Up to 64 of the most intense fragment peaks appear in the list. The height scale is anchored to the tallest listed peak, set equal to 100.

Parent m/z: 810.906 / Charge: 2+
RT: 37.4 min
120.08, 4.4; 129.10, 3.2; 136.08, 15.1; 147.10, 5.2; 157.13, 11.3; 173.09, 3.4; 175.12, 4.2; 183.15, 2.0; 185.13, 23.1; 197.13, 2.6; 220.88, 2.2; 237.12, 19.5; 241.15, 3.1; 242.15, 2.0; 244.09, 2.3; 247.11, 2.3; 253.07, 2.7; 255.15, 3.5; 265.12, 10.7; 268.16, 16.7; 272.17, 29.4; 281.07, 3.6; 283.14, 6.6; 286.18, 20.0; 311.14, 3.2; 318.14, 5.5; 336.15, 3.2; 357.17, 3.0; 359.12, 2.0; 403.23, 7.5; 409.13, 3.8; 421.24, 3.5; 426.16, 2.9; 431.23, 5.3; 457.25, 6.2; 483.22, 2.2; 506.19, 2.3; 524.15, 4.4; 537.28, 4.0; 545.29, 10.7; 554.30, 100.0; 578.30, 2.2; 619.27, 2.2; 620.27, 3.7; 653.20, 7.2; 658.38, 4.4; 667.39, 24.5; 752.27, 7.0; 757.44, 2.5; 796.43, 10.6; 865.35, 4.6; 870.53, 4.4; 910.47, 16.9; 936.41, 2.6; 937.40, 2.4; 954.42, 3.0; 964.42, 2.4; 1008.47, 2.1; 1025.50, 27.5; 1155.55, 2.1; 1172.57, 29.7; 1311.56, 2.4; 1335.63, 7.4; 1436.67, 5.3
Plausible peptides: {"IATYFDNELPGQPR": "firm, 99%"}
Mods: none
Matched intensity: 82%
Bonds covered: 11 of 13
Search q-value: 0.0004
Specificity: one end was not made by the enzyme
Explained peaks:
  554.30 y5+
  1172.57 y10+
  272.17 y2+
  1025.50 y9+
  667.39 y6+
  185.13 b2+
  286.18 b3+
  237.12 internal TY-CO
  910.47 y8+
  268.16 b3-H2O+
  136.08 imm(Y)
  157.13 a2+
  265.12 internal TY
  796.43 y7+
  1335.63 y11+
  283.14 internal PGQ
  457.25 y4+
  318.14 internal ATY-H2O
  1436.67 y12+
  431.23 b4-H2O+
  120.08 imm(F)
  175.12 y1+
  537.28 y5-NH3+
  255.15 y2-NH3+
  173.09 internal AT
  336.15 internal ATY
  311.14 internal YF
  954.42 b8+
  357.17 internal NEL
  426.16 internal YFD
  936.41 b8-H2O+
  937.40 b8-NH3+
  247.11 internal TY-H2O
  506.19 internal FDNE
  244.09 internal NE
  483.22 internal ATYF
  578.30 b5-H2O+
  1008.47 y9-NH3+
  359.12 internal DNE

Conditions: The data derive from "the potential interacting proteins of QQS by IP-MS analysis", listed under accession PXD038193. The sample analysed here came from Arabidopsis thaliana. Sample details: material: anthers; time: flower stage 12-15; genotype: QQS overexpression (35S:QQS-GFP); extract: anti-GFP immunoprecipitation. Proteins were subjected to digestion with trypsin. For these measurements the instrument was LTQ and fragmentation was done by HCD.